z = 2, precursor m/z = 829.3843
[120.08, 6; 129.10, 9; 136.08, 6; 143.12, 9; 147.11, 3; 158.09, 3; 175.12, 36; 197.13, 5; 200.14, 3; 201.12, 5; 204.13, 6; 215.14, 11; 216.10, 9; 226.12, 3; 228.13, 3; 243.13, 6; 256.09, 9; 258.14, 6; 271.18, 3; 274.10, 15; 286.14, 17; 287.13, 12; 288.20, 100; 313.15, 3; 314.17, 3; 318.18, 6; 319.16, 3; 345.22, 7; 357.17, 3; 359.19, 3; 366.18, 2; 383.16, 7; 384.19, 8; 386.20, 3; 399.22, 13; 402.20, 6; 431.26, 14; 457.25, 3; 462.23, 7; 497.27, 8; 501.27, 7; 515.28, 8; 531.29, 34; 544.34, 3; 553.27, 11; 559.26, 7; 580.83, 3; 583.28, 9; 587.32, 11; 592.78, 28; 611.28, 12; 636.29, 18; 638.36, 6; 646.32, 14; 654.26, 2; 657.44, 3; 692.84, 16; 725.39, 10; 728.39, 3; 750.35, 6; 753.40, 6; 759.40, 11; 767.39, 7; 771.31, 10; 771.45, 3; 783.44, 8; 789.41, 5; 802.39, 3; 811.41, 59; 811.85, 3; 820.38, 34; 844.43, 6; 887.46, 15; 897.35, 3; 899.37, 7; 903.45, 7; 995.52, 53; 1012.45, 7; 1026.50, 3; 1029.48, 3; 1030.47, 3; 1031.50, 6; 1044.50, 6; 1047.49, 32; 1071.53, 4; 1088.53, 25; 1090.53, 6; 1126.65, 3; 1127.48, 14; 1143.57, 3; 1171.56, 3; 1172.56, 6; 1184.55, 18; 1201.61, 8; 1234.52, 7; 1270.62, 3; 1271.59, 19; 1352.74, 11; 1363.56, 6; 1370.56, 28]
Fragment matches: 175.12 y1, 288.20 y2, 531.29 y5, 646.32 y6, 759.40 y7, 887.46 y8, 1047.49 y9, 1184.55 y10, 592.78 y10++, 1271.59 y11, 636.29 y11++, 692.84 y12++, 750.35 y13++, 274.10 b3, 611.28 b6, 771.31 b7, 899.37 b8, 1012.45 b9, 1127.48 b10, 1370.56 b13, 158.09 y1-NH3, 271.18 y2-NH3, 386.20 y3-NH3, 1029.48 y9-H2O, 1030.47 y9-NH3, 256.09 b3-H2O, 583.28 a6, 820.38 prec-H2O++, 201.12 int. LS, 286.14 int. LDG, 357.17 int. QLD
Assignment: GTDLSHC[Carbamidomethyl]QLDGADLR
Estimated confidence: 99%
Could also be: none
Modified residues: carbamidomethylation on C7; Theoretical neutral mass: 1656.7526 Da; Error: +0.9 ppm; Bond coverage: 11 of 14; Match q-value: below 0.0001; Precursor neutral mass: 1656.754 Da

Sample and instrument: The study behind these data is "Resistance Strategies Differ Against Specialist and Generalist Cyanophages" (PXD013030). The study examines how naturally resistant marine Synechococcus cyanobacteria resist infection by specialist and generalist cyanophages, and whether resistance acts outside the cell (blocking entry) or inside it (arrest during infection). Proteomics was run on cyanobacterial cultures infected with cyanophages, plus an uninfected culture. The sample: organism: Synechococcus; treatment: cyanophage infection. The peptides result from digestion with trypsin. Which instrument and fragmentation? Q Exactive and HCD.